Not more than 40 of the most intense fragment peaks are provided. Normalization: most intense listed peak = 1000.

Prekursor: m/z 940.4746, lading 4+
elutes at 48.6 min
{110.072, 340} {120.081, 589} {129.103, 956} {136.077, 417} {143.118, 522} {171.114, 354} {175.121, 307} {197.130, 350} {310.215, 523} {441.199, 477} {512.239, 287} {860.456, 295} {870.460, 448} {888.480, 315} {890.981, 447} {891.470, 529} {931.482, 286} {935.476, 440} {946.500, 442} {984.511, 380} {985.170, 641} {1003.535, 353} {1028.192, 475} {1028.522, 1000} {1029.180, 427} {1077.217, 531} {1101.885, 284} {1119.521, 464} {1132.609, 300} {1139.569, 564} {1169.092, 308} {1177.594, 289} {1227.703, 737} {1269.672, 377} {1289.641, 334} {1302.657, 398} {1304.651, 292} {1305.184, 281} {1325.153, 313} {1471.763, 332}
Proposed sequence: ETLDAFMDDLASIVEQGRQTPDALHDAPLHTPVR - 0.60 or none of these - 0.40
Matched peaks: 110.072 = imm H; 120.081 = imm F; 175.121 = y1; 441.199 = b4-H2O; 512.239 = b5-H2O; 984.511 = y27 3+; 1028.192 = y28 3+; 1028.522 = y28 3+ M+1; 1077.217 = y29 3+

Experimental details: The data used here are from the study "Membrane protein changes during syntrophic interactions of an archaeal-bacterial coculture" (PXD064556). The study covers Nitratidesulfovibrio vulgaris str. Hildenborough and Methanococcus maripaludis S2. Sample details: material: whole cells; medium: CCMA medium, anaerobic, 37 °C; time: stationary phase. Proteins were subjected to digestion with trypsin. Instrument and fragmentation method: Orbitrap Exploris 480, HCD.